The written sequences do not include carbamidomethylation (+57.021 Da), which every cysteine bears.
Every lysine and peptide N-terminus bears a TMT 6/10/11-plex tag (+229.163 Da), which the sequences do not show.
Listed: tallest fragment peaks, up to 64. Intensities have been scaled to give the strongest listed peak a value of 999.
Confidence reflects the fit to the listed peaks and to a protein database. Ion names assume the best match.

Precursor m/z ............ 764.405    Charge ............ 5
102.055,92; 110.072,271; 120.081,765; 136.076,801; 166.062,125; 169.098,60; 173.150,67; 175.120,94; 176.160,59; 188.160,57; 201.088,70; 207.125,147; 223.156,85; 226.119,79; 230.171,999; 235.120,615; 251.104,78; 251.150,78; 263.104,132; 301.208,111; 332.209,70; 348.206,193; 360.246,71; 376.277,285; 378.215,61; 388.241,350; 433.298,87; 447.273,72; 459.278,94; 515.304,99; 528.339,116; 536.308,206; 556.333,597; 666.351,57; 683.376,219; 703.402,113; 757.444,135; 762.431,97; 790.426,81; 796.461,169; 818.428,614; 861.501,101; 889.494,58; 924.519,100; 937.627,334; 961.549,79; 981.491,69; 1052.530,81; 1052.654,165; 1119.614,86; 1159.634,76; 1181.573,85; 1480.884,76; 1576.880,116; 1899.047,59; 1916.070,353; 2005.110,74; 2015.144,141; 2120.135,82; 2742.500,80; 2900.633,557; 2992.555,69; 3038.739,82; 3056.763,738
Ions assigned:
376.277	y1 +K
536.308	y2 +C
683.376	y3 +F
796.461	y4 +L
924.519	y5 +Q
301.208	b1 +A
388.241	b2 +S
556.333	b4 +PA
703.402	b5 +F
818.428	b6 +D
981.491	b7 +Y
1052.530	b8 +A
1181.573	b9 +E
666.351	y3-NH3
360.246	a2
528.339	a4
169.098	int. PA
201.088	int. AE
207.125	int. PH-CO
223.156	int. HI-CO
235.120	int. PH
251.150	int. HI
263.104	int. FD
348.206	int. PHI
447.273	int. PHIV
757.444	int. PSTKN
102.055	imm(E)
110.072	imm(H)
120.081	imm(F)
136.076	imm(Y)
230.171	tag ion
Candidates, best first:
  ASPAFDYAEFEPHIVPSTKNPHQLFCK	0.99
PTMs: only the fixed ones
Calculated mass: 3816.9906 Da
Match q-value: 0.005
Species: Homo sapiens
Neutral mass: 3816.989 Da

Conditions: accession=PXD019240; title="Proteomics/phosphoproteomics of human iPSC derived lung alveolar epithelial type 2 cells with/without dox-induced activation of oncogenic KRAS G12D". The analysed material came from Homo sapiens. Conditions of this sample: strain: iPSC line with NKX2-1 GFP and SFTPC tdTomato reporters; material: iPSC-derived alveolar epithelial type 2 cells; genotype: doxycycline-inducible KRAS G12D in AAVS1; extract: whole proteome; tmt mix: doxycycline vs vehicle. Enzyme: trypsin. Data were collected on Q Exactive HF-X. Fragment peaks have been charge-reduced to 1+ wherever their charge could be determined.